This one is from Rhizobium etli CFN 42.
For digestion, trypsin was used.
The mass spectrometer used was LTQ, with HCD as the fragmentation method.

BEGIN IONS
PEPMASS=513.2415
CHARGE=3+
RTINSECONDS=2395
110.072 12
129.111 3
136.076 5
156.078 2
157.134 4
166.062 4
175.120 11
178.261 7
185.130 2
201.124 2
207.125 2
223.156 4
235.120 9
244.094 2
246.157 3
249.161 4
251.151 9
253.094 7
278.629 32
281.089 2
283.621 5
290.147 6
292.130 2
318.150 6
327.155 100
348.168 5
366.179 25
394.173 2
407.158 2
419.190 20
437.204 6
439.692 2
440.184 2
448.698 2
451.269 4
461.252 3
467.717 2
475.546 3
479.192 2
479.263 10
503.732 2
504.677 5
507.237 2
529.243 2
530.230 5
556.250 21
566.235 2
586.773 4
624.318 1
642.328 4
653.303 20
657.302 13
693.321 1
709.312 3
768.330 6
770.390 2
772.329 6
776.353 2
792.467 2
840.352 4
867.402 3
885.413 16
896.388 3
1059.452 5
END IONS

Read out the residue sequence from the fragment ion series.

Precursor record: m/z 513.2415 | charge 3+ | neutral mass 1536.703 Da.

y series, reading in from the C-terminus, initial value water plus a proton (19.018):
y1 175.120: +156.102 = R
y2 290.147: +115.027 = D
y3 419.190: +129.043 = E
y4 556.250: +137.060 = H
y5 653.303: +97.053 = P
y6 768.330: +115.027 = D
y7 896.388: +128.058 = Q
y8 1059.452: +163.064 = Y
Interval from the last y ion to the full peptide (MH+): 478.26 = an unresolved gap

Series: b; read from: N-terminus; start: a proton (1.007):
b(n) 366.179: +365.172 = an unresolved gap
b(n) 479.263: +113.084 = L/I
b(n) 642.328: +163.065 = Y
b(n) 770.390: +128.062 = Q
b(n) 885.413: +115.023 = D

From these steps alone: <365.172>LYQDPHEDR. L = Leu or Ile.

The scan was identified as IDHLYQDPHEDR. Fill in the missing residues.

IDH weighs 365.170, for the gap of 365.172.
Whole peptide: calculated 1536.696 Da, measured 1536.703.

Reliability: confident
Peak identities: y5++ (327.155), y4++ (278.629), b3 (366.179), y4 (556.250), y5 (653.303), y3 (419.190), b7 (885.413), immonium H (110.072), y1 (175.120), b4 (479.263), internal PH (235.120), internal HL (251.151), internal DH (253.094), y10+++ (437.204), y5-H2O++ (318.150), y6 (768.330), y2 (290.147), y8++ (530.230), b3-H2O (348.168), y8 (1059.452), immonium Y (136.076), internal HL-CO (223.156), b5 (642.328), y9++ (586.773), a4 (451.269), y11+++ (475.546), y7 (896.388), b7-H2O (867.402), b4-H2O (461.252), y7-NH3++ (440.184), internal PH-CO (207.125), internal YQ (292.130), internal YQD (407.158), b6 (770.390), internal DHLY (529.243), internal QD (244.094), a2 (201.124), y7++ (448.698), internal DPHE (479.192), parent-H2O+++ (507.237), y7-H2O++ (439.692), b5-H2O (624.318)